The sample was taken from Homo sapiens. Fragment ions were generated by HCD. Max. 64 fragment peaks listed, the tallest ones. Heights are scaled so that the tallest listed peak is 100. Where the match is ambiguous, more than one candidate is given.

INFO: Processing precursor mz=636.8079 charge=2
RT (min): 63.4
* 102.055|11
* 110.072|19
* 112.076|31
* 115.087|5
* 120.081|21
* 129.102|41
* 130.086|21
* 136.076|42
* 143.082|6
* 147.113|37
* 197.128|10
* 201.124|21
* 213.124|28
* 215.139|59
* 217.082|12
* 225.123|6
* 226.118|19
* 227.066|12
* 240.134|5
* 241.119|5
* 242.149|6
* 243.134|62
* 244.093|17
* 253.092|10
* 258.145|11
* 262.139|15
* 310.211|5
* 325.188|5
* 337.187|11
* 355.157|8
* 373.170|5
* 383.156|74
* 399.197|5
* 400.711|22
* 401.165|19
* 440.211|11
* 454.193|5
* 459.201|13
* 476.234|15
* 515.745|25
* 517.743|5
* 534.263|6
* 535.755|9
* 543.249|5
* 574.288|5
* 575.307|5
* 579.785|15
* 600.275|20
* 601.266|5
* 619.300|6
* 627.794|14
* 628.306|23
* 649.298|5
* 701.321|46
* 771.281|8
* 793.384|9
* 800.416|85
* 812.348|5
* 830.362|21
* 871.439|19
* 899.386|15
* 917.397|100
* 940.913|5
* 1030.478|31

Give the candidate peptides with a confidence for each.
ELISETGGSHDK
Chance of being right: 0.99

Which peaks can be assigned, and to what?
147.113 y1; 262.139 y2; 399.197 y3; 543.249 y5; 600.275 y6; 701.321 y7; 830.362 y8; 917.397 y9; 459.201 y9 2+; 1030.478 y10; 515.745 y10 2+; 243.134 b2; 129.102 y1-H2O; 130.086 y1-NH3; 812.348 y8-H2O; 899.386 y9-H2O; 225.123 b2-H2O; 102.055 a1; 215.139 a2; 627.794 precursor-H2O 2+; 201.124 int. IS; 217.082 int. SE; 253.092 int. HD; 110.072 imm(H)

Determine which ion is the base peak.
At m/z 917.397 the ion is y9, which denotes the last 9 residues (SETGGSHDK), charge 1+.

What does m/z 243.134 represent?
The ion b2 gives the peak at m/z 243.134; it corresponds to the first 2 residues (EL), charge 1+.

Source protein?
Spermatid perinuclear RNA-binding protein (STRBP, Q96SI9), residues 528 to 539 (other genes whose proteins hold it: 1).